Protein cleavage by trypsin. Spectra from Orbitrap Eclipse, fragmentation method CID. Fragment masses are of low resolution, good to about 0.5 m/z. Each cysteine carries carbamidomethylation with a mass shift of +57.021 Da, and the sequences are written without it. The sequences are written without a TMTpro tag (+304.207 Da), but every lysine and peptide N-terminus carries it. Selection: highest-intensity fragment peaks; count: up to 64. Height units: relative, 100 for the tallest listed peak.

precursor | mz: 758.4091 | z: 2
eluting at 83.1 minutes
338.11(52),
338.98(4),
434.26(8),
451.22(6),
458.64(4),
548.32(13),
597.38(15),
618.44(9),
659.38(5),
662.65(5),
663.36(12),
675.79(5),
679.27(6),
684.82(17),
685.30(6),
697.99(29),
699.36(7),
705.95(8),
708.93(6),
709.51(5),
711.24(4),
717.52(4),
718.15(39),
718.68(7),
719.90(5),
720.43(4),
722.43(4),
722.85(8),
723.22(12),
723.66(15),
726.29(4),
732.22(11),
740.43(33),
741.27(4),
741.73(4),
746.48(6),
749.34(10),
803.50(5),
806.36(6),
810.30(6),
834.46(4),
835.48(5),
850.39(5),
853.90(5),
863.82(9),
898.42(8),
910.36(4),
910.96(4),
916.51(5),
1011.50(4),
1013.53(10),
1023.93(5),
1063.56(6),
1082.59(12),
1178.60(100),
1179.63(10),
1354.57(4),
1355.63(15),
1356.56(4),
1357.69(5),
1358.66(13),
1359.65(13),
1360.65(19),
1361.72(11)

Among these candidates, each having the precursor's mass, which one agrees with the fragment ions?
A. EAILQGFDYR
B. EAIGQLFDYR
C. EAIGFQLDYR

Result: B, EAIGQLFDYR. The matched b and y ions number 9 for A, 11 for B and 9 for C.

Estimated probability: 0.99
Annotated peaks: b8+ = 1178.60 | y2+ = 338.11 | y9+ = 1082.59 | precursor-H2O++ = 749.34 | b8+ isotope = 1179.63 | b3+ = 618.44 | b1+ = 434.26 | b7+ = 1063.56 | b5+ = 803.50 | b6+ = 916.51 | y8+ = 1011.50